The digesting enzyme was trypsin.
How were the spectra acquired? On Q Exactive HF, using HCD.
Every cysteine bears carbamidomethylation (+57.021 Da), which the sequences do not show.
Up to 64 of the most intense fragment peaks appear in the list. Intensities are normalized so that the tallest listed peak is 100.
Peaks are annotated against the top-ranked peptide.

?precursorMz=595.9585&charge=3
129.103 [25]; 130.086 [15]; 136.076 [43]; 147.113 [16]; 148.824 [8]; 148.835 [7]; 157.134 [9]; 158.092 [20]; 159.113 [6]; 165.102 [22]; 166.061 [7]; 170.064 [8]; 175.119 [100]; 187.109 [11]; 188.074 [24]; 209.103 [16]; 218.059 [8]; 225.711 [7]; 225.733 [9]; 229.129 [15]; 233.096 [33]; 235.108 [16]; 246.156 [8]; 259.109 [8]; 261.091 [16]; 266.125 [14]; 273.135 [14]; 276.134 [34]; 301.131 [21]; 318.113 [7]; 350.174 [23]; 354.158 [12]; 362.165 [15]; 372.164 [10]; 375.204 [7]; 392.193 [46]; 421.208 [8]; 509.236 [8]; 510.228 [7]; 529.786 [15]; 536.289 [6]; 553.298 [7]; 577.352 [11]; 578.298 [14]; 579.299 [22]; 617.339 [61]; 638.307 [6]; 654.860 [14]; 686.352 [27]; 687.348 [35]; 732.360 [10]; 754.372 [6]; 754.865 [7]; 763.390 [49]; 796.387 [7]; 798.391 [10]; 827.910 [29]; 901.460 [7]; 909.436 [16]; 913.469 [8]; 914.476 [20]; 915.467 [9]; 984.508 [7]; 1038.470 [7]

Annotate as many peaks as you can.
175.119  y1 +R
246.156  y2 +A
617.339  y6
732.360  y7 +N[Deamidated]
529.786  y10^2 +AVR
654.860  y12^2 +LH
763.390  y14^2 +GC
827.910  y15^2 +E
261.091  b2 +ME
318.113  b3 +G
158.092  y1-NH3
229.129  y2-NH3
165.102  y3-H2O^2
754.372  y14-H2O^2
754.865  y14-NH3^2
233.096  a2

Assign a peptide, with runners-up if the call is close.
MEGCLHAVRN[Deamidated]GVNTAR
How sure: 98%

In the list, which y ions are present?
y1, y2, y6, y7, y10, y12, y14 and y15.